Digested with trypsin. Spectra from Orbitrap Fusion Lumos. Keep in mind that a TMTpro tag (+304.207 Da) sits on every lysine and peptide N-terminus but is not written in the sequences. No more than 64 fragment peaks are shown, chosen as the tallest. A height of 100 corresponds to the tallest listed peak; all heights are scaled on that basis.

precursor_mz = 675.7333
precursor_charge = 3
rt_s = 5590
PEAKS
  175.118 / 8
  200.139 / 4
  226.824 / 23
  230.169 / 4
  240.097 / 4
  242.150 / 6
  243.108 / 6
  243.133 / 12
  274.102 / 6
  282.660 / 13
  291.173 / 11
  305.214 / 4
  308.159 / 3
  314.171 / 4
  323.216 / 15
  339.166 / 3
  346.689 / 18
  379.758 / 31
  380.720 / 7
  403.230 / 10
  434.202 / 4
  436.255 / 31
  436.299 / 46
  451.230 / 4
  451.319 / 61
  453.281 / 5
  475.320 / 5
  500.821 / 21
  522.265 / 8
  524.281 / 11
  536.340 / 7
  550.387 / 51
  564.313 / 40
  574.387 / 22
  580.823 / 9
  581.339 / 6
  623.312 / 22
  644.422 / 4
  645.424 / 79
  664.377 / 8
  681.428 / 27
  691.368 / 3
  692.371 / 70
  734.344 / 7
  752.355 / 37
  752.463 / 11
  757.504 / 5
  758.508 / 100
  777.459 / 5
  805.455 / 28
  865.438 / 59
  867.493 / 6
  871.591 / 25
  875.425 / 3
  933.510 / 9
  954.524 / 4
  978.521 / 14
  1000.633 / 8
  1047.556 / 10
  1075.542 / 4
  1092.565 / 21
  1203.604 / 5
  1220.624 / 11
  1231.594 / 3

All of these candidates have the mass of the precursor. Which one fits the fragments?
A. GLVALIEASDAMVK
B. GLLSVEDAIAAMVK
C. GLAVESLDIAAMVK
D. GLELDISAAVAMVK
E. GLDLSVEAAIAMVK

GLVALIEASDAMVK (A). The counts of b and y ions that match are 12 for A, 5 for B, 6 for C, 5 for D and 5 for E.

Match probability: 0.99
Ion assignments: 451.319 y1, 550.387 y2, 681.428 y3, 752.463 y4, 867.493 y5, 954.524 y6, 475.320 b2, 574.387 b3, 645.424 b4, 758.508 b5, 871.591 b6, 1000.633 b7, 274.102 internal ASD, 314.171 internal IEA, 305.214 cleaved tag
Apparently also in the isolation window: MQQLQNIIETAFER (3+, m/z 675.70): 175.118 y1, 451.230 y3, 522.265 y4, 564.313 b2, 623.312 y5, 692.371 b3, 752.355 y6, 805.455 b4, 865.438 y7, 933.510 b5, 978.521 y8, 1047.556 b6, 1092.565 y9, 1220.624 y10